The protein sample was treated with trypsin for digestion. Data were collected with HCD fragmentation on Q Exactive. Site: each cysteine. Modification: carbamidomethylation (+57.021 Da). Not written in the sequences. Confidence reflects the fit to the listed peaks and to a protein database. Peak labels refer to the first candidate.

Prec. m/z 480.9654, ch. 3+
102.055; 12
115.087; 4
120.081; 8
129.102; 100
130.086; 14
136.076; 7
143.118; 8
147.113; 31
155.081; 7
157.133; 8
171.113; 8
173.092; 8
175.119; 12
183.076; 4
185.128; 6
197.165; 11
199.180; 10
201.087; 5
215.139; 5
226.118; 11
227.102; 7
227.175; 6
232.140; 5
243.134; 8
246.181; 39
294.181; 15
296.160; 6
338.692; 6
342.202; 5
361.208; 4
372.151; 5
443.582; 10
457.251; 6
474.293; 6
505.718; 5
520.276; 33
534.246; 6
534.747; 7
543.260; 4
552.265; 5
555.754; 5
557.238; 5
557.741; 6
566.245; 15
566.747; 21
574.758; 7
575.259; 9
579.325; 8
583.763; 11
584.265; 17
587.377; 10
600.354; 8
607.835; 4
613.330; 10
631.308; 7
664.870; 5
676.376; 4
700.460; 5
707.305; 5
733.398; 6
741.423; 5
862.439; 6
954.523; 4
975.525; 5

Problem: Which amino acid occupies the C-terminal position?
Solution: Lysine [K].

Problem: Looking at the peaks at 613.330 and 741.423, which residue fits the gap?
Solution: The peaks are 128.093 apart, matching lysine (K) with residue mass 128.095.

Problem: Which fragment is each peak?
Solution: y1-H2O (129.102) | y1-NH3 (130.086) | y1 (147.113) | y2 (246.181) | y3 (361.208) | y4 (474.293) | y5 (587.377) | y12^2 (600.354) | b7 (613.330) | y6 (700.460) | b8 (741.423)

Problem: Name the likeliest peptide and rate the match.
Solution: KIAGGADKIILDVK
How sure: high, 99%

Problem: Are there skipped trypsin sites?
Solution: Yes, 2; the enzyme did not cut after K1 and K8.

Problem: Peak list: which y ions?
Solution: y1, y2, y3, y4, y5, y6 and y12.

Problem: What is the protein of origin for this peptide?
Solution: Pyrimidine-nucleoside phosphorylase (pdp, F4LQW7, Tepidanaerobacter acetatoxydans), residues 189 to 202.

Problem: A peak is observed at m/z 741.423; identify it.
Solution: The signal at m/z 741.423 is annotated b8: the first 8 residues (KIAGGADK), charge 1+.